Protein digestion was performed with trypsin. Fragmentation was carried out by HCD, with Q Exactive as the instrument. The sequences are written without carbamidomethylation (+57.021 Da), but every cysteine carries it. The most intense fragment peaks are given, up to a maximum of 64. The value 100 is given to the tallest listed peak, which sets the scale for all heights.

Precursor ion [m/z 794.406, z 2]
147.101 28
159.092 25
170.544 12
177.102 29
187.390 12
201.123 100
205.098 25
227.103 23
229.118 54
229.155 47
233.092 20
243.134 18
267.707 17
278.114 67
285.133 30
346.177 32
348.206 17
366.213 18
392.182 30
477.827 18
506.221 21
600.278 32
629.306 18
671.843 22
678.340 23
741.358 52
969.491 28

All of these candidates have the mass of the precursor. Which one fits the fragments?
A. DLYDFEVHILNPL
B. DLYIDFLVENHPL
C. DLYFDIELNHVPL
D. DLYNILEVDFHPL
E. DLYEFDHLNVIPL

Answer: D
Totals of matched b and y ions: 3 for A, 4 for B, 3 for C, 6 for D and 3 for E.

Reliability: high
Labelled peaks:
a2	201.12
b2	229.12
y2	229.16
b3	392.18
y8	969.49
y11-NH3++	671.84
b4	506.22
y3	366.21